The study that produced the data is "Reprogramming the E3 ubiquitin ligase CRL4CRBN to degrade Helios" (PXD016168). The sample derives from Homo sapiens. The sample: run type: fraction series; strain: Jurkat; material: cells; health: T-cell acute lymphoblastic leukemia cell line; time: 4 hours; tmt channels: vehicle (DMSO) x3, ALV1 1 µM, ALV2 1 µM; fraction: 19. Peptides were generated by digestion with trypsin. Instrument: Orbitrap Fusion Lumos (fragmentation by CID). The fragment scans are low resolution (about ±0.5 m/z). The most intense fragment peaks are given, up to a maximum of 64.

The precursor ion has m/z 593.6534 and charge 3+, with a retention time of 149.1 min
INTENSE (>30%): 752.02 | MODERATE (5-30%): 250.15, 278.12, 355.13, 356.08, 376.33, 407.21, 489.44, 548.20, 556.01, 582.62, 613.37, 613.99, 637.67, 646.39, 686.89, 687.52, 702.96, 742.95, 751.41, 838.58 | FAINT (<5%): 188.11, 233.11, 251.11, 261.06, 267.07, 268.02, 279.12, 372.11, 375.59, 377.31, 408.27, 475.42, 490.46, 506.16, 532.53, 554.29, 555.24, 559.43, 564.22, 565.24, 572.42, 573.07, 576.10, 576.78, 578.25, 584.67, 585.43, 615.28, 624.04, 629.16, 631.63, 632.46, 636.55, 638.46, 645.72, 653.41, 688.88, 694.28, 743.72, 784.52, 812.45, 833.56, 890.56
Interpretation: NYEFPHLQNFIK[+229.1629] 0.99
Calculated monoisotopic mass: 1777.9354 Da
Backbone bonds with an ion: 5 of 11
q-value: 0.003
Organism: Homo sapiens
Neutral mass: 1777.938 Da
Stretches of unproven order: N1-Y2, P5-F10
Fragment ions: y1 376.33, y2 489.44, a2 250.15, y10++ 751.41, b2 278.12, y8++ 613.37, b3 407.21, y2 13C 490.46, y1 13C 377.31, b4 554.29, b3 13C 408.27